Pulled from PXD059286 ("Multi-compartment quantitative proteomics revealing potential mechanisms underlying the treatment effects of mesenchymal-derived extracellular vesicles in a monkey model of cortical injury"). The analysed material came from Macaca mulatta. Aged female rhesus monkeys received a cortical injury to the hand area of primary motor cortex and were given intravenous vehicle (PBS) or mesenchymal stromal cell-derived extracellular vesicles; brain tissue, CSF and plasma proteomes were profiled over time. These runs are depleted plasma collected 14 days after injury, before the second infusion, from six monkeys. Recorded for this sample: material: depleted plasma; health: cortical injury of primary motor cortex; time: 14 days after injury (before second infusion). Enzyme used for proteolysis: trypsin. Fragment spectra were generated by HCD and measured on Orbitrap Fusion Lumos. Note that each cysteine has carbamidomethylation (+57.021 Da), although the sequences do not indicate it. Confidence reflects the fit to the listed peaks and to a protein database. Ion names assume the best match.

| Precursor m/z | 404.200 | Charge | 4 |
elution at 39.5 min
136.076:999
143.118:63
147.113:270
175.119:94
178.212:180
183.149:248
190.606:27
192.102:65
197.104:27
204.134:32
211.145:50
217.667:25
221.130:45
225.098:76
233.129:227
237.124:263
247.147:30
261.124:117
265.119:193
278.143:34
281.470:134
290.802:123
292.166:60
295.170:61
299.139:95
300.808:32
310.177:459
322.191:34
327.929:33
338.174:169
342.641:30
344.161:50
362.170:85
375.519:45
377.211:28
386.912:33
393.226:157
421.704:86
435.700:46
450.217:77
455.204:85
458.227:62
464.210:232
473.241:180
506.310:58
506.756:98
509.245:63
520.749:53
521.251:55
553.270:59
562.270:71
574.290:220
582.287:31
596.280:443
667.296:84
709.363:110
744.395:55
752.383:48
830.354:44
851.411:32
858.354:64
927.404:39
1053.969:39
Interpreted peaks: 136.076 -> Imm-Y, 310.177 -> y2+, 147.113 -> y1+, 237.124 -> y3++, 464.210 -> b8++, 233.129 -> a2+, 574.290 -> y4+, 265.119 -> int(YT), 473.241 -> y3+, 290.802 -> b7+++, 261.124 -> b2+, 455.204 -> b8-H2O++, 362.170 -> b3+, 225.098 -> int(HS), 562.270 -> b10-H2O++, 509.245 -> b4+, 292.166 -> y2-H2O+, 553.270 -> y9++, 744.395 -> y6+, 521.251 -> b9++ iso1, 520.749 -> b9++, 344.161 -> b3-H2O+, 435.700 -> b7++, 927.404 -> b8+, 197.104 -> int(HS-CO)
Possible sequences:
  PYTFHSHGITYYK (0.99)
Modified residues: none
Chemical formula: C78H104N18O20
Monoisotopic mass: 1612.7674 Da
Matched intensity: 58%
Backbone bonds with an ion: 9 of 12
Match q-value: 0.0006
Order not shown by the fragments: P1-Y2, H5-H7